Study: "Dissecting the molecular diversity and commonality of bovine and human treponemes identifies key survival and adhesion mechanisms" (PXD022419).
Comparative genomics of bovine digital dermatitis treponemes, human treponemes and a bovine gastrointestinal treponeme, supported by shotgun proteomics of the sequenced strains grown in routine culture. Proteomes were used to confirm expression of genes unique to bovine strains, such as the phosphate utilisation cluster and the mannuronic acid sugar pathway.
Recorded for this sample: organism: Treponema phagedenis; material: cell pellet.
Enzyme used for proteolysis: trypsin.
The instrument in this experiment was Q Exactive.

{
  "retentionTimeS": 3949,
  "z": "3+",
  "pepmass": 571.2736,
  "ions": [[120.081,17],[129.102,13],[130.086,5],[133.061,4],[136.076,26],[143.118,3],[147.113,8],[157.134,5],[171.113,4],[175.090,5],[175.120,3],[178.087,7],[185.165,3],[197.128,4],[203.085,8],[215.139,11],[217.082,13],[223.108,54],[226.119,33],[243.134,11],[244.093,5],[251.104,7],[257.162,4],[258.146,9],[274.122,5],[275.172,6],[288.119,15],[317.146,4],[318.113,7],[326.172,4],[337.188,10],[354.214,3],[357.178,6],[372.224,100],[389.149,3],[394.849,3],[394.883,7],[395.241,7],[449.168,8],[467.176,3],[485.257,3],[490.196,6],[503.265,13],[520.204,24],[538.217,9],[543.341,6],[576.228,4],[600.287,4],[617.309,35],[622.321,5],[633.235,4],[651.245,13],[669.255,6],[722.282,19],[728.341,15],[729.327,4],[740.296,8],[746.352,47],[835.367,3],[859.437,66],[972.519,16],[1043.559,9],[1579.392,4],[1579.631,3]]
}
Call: SYTDAMAILENMPQK 99%
Modifications: none
Chemical formula: C73H118N18O25S2
Precursor error: +1.9 ppm
Explained intensity: 85%
Backbone bonds with an ion: 12 of 14
Protein: Large ribosomal subunit protein uL22 (rplV, A0A0B7H2S4)
Location: 32-46
Annotated peaks: y1-H2O (129.102); y1-NH3 (130.086); imm. Y (136.076); y1 (147.113); int(AM-CO) (175.090); int(AM) (203.085); int(LE-CO) (215.139); int(TD) (217.082); a2 (223.108); int(PQ) (226.119); int(LE) (243.134); int(EN) (244.093); b2 (251.104); y2-H2O (257.162); y2-NH3 (258.146); int(AMA) (274.122); y2 (275.172); int(TDA) (288.119); int(DAM) (318.113); y3-H2O (354.214); int(LEN) (357.178); y3 (372.224); int(DAMA) (389.149); b4-H2O (449.168); b4 (467.176); y4-H2O (485.257); y4 (503.265); b5-H2O (520.204); b5 (538.217); y5-NH3 (600.287); y5 (617.309); b6-H2O (651.245); b6 (669.255); b7-H2O (722.282); y6-H2O (728.341); y6-NH3 (729.327); b7 (740.296); y6 (746.352); b8-H2O (835.367); y7 (859.437); y8 (972.519); y9 (1043.559)